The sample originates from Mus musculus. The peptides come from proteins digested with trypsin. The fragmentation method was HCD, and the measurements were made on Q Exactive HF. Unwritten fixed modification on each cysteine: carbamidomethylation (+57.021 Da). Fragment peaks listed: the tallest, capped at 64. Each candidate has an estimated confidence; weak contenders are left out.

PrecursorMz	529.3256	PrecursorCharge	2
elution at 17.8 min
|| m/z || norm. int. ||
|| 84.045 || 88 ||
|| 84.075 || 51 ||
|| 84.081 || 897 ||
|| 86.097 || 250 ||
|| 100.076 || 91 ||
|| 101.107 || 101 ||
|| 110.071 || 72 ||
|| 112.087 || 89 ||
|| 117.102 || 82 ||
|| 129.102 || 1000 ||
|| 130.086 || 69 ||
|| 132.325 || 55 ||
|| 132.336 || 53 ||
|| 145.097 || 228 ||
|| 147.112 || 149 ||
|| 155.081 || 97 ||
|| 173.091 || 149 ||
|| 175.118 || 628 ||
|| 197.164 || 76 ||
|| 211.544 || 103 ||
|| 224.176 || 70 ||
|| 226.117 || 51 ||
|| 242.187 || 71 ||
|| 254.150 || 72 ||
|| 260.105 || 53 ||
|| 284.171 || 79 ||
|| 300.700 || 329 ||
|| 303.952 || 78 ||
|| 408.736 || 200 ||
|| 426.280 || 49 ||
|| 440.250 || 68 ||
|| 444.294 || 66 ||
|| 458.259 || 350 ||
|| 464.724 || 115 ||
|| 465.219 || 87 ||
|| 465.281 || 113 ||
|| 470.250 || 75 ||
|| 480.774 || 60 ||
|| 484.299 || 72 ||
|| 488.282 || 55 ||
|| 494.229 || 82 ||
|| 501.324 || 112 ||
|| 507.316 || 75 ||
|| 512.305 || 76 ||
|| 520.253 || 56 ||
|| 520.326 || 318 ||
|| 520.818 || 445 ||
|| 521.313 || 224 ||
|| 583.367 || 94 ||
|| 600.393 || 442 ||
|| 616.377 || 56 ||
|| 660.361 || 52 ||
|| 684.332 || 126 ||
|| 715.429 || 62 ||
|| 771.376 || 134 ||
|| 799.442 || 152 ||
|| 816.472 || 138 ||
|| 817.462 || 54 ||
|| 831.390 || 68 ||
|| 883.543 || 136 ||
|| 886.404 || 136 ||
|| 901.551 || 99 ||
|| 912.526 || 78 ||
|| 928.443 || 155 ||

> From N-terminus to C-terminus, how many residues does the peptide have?
Peptide length = 9 residues.

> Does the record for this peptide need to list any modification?
The answer is no.

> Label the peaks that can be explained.
175.118 -> y1, 501.324 -> y4, 600.393 -> y5, 300.700 -> y5^2+, 715.429 -> y6, 816.472 -> y7, 408.736 -> y7^2+, 465.281 -> y8^2+, 242.187 -> b2, 458.259 -> b4, 883.543 -> b8, 484.299 -> y4-NH3, 583.367 -> y5-NH3, 799.442 -> y7-NH3, 912.526 -> y8-NH3, 224.176 -> b2-H2O, 440.250 -> b4-H2O, 101.107 -> a1, 520.326 -> precursor-H2O^2+, 520.818 -> precursor-NH3^2+, 426.280 -> int(VGIR), 84.081 -> imm K-NH3, 86.097 -> imm L/I, 112.087 -> imm R-NH3

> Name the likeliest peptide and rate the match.
KLTDVGIRR
Confidence in the match: very high

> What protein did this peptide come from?
Long-chain specific acyl-CoA dehydrogenase, mitochondrial (Acadl, P51174), residues 43 to 51.

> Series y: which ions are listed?
y1, y4, y5, y6, y7 and y8.

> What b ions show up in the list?
b2, b4 and b8.